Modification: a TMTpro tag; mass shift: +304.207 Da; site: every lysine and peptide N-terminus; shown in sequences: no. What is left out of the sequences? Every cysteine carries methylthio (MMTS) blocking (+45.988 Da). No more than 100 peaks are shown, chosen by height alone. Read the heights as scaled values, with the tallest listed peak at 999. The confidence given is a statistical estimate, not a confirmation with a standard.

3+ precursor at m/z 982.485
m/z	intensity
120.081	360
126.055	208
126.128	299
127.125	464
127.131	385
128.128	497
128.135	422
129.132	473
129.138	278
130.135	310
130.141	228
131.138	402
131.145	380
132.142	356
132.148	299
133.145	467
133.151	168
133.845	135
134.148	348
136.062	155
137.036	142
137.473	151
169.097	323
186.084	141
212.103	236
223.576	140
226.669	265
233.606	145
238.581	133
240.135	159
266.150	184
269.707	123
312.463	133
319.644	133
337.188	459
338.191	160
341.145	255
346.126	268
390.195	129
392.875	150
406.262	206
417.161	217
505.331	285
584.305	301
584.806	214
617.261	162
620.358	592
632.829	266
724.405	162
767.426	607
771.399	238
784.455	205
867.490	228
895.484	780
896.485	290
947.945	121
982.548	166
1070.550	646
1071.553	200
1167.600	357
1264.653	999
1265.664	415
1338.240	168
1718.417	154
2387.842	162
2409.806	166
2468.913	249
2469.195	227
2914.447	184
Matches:
1. TVDFQPNEQGNFPPPTTPEELGAR | 0.90
PTMs: only the fixed ones; Calculated mass: 2944.4528 Da; Intensity explained: 68%; Bonds covered: 9 of 23; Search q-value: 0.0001; Peptide ends: one end was not made by the enzyme; Stretches of unproven order: P6-F12, P15-T17, P18-R24
Fragment ions: 771.40 = y7+, 1070.55 = y10+, 1167.60 = y11+, 584.31 = y11++, 1264.65 = y12+, 632.83 = y12++, 406.26 = b1+, 505.33 = b2+, 620.36 = b3+, 767.43 = b4+, 895.48 = b5+, 867.49 = a5+, 212.10 = internal-PN, 341.15 = internal-PNE, 120.08 = immonium F, 126.13 = tag reporter, 127.13 = tag reporter, 127.13 = tag reporter, 128.13 = tag reporter, 128.14 = tag reporter, 129.13 = tag reporter, 129.14 = tag reporter, 130.14 = tag reporter, 130.14 = tag reporter, 131.14 = tag reporter, 131.15 = tag reporter, 132.14 = tag reporter, 132.15 = tag reporter, 133.15 = tag reporter, 133.15 = tag reporter, 134.15 = tag reporter, 584.81 = y11++ isotope, 896.49 = b5+ isotope, 1071.55 = y10+ isotope, 1265.66 = y12+ isotope

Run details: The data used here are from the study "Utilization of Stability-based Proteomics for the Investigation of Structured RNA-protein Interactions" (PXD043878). In terms of species, the sample is from Homo sapiens. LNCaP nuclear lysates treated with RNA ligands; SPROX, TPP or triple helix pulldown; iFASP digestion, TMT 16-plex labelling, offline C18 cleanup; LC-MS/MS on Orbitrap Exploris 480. Protease used: trypsin. The fragmentation method was HCD, and the measurements were made on Orbitrap Exploris 480.